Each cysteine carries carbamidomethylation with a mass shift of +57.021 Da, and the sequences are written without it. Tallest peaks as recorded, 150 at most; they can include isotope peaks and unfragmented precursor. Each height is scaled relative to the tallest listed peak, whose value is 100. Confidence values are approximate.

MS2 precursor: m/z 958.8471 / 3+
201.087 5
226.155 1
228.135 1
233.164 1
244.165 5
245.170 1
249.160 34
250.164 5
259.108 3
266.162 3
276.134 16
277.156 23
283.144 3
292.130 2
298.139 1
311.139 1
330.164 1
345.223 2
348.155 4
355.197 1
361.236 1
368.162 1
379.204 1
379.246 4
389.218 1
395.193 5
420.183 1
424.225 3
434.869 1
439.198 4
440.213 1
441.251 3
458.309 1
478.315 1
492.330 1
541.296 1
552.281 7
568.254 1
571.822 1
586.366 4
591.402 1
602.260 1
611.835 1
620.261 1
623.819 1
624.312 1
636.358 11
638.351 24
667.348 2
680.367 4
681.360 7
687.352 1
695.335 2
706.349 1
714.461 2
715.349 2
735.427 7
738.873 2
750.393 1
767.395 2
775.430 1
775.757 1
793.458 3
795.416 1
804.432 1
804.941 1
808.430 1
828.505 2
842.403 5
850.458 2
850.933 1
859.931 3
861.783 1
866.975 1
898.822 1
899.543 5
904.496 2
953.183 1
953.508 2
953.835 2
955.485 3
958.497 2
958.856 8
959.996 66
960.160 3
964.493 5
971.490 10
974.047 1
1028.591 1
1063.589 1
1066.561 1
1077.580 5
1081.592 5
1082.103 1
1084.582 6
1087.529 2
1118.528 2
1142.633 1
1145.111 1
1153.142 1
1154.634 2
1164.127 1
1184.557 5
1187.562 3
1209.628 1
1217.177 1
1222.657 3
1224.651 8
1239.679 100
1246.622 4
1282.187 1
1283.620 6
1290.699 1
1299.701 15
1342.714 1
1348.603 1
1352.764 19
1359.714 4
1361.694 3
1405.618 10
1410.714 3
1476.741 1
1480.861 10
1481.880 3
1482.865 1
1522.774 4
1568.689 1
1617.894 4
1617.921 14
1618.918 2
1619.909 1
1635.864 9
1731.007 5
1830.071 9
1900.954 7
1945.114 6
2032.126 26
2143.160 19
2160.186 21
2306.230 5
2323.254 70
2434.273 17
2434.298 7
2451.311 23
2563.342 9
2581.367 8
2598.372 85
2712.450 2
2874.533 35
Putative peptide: YIFQYQSDVIHKIPNEANKQIGLR (0.99)
PTMs: none
Monoisotopic mass: 2873.5188 Da
Matched intensity: 66%
Backbone bonds with an ion: 21 of 23
Source protein: Vitellogenin (NEMVEDRAFT_v1g205229, A7S177)
Position in protein: 22-45
Order not fixed by the main ion series: G22-R24
Assignments: 201.087 internal EA, 249.160 a2, 250.164 a2 13C, 266.162 internal HK, 276.134 internal FQ, 277.156 b2, 292.130 internal QY, 345.223 y3, 379.246 internal IHK, 389.218 internal IFQ, 424.225 b3, 439.198 internal FQY, 458.309 y4, 478.315 internal VIHK, 492.330 internal IHKI, 552.281 b4, 571.822 y10^2, 586.366 y5, 611.835 y11-NH3^2, 687.352 a5, 714.461 y6, 715.349 b5, 828.505 y7, 899.543 y8, 904.496 y23^3, 953.183 precursor-NH3^3, 1028.591 y9, 1142.633 y10, 1222.657 y11-NH3, 1239.679 y11, 1290.699 y22-H2O^2, 1299.701 y22^2, 1352.764 y12, 1480.861 y13, 1522.774 b12, 1617.921 y14, 1618.918 y14 13C, 1619.909 y14 13C2, 1635.864 b13, 1731.007 y15, 1830.071 y16, 1945.114 y17, 2032.126 y18, 2143.160 y19-NH3, 2160.186 y19, 2306.230 y20-NH3, 2323.254 y20, 2434.273 y21-NH3, 2451.311 y21, 2581.367 y22-NH3, 2598.372 y22, 2874.533 precursor

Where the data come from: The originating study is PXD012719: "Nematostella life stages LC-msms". Sample source (organism): Nematostella vectensis. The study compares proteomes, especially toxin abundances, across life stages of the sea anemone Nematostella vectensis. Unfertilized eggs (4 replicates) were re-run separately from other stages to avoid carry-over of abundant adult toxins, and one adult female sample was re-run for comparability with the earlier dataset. Digestion protease: trypsin. Instrument | Q Exactive. Fragment m/z values are singly charged equivalents where a charge could be assigned, and as recorded otherwise.